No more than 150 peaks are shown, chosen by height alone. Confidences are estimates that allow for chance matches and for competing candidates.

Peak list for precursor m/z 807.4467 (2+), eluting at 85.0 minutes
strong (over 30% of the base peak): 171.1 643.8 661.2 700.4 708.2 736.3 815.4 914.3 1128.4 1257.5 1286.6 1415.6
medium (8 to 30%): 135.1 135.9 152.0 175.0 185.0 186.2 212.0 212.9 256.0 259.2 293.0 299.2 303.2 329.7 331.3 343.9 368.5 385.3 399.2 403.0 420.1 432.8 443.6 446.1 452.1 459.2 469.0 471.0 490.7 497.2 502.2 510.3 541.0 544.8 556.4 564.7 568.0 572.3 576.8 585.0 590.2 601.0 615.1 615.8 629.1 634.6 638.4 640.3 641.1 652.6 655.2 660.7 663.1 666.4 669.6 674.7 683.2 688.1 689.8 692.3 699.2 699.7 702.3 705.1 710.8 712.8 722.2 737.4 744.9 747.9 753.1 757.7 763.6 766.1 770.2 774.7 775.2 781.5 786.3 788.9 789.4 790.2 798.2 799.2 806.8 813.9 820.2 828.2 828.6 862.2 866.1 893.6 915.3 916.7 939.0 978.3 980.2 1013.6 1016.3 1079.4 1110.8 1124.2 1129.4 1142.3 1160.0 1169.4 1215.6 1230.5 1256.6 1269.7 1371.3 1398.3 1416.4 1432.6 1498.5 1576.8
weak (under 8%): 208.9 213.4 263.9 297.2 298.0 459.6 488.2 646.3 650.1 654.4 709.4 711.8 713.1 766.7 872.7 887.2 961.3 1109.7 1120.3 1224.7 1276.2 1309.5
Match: VVEGTDVVDQIKGVR
Assignment confidence: near certain
Mods: none; Theoretical neutral mass: 1612.8784 Da; Error: +0.3 ppm; Intensity explained: 28%; Bond coverage: 11 of 14; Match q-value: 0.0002; Protein: Peptidyl-prolyl cis-trans isomerase (ppiB, Q0KCB2); Position in protein: 128-142; Protein's organism: Cupriavidus necator; Measured neutral mass: 1612.879 Da
Peak assignments: 914.3 = y8 or b9; 171.1 = a2; 1415.6 = y13; 1128.4 = y10; 643.8 = y12^2+; 708.2 = y13^2+; 815.4 = y7; 700.4 = y6; 1286.6 = y12; 331.3 = y3; 601.0 = b6; 1416.4 = y13 13C; 385.3 = b4; 459.2 = y4; 1129.4 = y10 13C; 572.3 = y5; 175.0 = y1; 1013.6 = y9; 256.0 = y2-18

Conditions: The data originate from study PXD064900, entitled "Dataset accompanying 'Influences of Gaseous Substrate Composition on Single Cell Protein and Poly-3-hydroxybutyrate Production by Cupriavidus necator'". Source organism: Cupriavidus necator H16. Sample conditions: strain: H16 (ATCC 17699); material: cell pellet; medium: defined minimal medium DSM 55 modified. Enzyme: trypsin. Instrument for these spectra: Orbitrap Fusion Lumos. Fragment tolerance: 0.5 m/z.